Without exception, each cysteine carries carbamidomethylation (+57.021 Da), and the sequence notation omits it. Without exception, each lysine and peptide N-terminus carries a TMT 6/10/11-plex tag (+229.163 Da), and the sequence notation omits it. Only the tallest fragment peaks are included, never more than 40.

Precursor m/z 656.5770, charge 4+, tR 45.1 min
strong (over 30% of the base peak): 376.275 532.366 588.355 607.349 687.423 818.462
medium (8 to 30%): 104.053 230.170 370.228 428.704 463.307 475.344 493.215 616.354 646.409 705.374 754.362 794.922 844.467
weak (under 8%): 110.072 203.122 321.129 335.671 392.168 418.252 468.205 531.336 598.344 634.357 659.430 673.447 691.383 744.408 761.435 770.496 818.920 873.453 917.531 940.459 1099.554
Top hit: STIGVMVTAS[+79.9663]HNPEEDNGVK
Reliability: 70%
Could also be: STIGVMVT[+79.9663]ASHNPEEDNGVK (confidence 25%)
Same sequence; the site is what is uncertain.
Source protein: Phosphoacetylglucosamine mutase (Pgm3, Q9CYR6) | Location: 55-74
Peak assignments, assuming the first: 376.275 [y1], 475.344 [y2], 532.366 [y3], 646.409 [y4], 761.435 [y5], 418.252 [b2], 531.336 [b3], 588.355 [b4], 687.423 [b5], 818.462 [b6], 917.531 [b7], 754.362 [b12²⁺], 744.408 [y5-NH3], 873.453 [y6-NH3], 1099.554 [y8-NH3], 705.374 [b12-H3PO4²⁺], 940.459 [b16-H3PO4²⁺], 659.430 [a5], 104.053 [imm(M)], 110.072 [imm(H)], 230.170 [intact tag]

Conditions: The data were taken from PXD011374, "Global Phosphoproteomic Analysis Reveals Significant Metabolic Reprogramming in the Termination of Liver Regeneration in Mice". This one is from Mus musculus. Sample conditions: material: liver; extract: phosphopeptides (IMAC enrichment). enzyme=trypsin. Instrument: Q Exactive Plus, HCD.